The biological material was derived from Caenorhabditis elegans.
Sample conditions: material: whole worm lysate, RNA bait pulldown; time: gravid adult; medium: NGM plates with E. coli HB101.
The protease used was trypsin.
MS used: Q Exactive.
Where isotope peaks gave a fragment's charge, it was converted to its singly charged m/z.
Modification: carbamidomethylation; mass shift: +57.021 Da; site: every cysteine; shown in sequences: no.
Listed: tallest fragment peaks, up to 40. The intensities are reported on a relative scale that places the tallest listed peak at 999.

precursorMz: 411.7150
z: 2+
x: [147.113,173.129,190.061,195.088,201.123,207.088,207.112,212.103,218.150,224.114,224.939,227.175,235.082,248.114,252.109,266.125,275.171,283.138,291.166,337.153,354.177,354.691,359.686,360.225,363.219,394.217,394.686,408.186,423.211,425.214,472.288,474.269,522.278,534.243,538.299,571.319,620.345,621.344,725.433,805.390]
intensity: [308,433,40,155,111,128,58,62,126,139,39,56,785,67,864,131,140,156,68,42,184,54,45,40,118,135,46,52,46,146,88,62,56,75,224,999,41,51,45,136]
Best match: NHPNAAAK
Chance of being right: 0.99
Not ruled out: none found
PTMs: none
Theoretical neutral mass: 821.4144 Da
Error: +1.3 ppm
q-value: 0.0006
Protein match: Pyruvate carboxylase 1 (pyc-1, O17732)
Organism: Caenorhabditis elegans
Precursor neutral mass: 821.415 Da
Residues whose order the peaks leave open: none
Peak annotations:
147.113	y1
201.123	y2-NH3
212.103	int PN
218.150	y2
224.114	a2
235.082	b2-NH3
252.109	b2
283.138	int PNA
354.177	int PNAA
354.691	y7++
360.225	y4
425.214	int PNAAA
474.269	y5
534.243	b5
571.319	y6